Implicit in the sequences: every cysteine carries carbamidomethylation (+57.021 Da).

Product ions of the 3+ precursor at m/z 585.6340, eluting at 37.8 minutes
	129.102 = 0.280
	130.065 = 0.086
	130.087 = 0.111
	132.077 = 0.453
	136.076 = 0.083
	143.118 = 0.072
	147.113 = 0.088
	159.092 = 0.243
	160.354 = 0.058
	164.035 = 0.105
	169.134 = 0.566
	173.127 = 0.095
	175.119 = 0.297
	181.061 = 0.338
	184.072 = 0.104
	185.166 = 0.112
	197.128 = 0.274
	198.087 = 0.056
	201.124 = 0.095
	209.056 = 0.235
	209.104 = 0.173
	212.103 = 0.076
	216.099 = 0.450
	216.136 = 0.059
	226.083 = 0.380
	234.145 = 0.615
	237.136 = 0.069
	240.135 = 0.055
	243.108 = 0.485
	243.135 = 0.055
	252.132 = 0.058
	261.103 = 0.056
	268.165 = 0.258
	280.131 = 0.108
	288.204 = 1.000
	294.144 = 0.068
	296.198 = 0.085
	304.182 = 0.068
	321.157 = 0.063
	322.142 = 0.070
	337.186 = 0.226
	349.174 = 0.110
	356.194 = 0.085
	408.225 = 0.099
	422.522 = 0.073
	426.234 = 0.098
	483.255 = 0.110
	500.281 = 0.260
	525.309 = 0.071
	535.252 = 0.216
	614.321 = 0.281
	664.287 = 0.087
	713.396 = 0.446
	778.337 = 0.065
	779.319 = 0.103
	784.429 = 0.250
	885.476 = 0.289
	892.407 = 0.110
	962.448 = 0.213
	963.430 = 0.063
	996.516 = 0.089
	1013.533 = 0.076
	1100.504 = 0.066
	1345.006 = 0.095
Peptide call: NQLVTVHALN(deam)EWDSK - fairly high, 90%; or NQLVTVHALNEWDSK as its M+1 isotope - very low, 5%
PTMs: deamidation on N10; Molecular formula: C77H119N21O26; Matched intensity: 25%; Bonds covered: 9 of 14; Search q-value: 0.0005; Species: Sordaria macrospora; Order taken from the database: N1-Q2, V4-V6, H7-A8, N10-E11
Fragment assignments under the best match: y2 = 234.15 | b2 = 243.11 | b2-NH3 = 226.08 | y1-H2O = 129.10 | imm(W) = 159.09 | y4 = 535.25 | y1-NH3 = 130.09 | y3 = 349.17 | y7 = 892.41 | y6 = 779.32 | y1 = 147.11 | b3 = 356.19 | y9 = 1100.50 | y2-H2O = 216.14

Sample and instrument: The specimen is from Sordaria macrospora. The sample: genotype: wild type; medium: SWG medium. Cleavage enzyme: trypsin. Instrument = Q Exactive HF; fragmentation = HCD.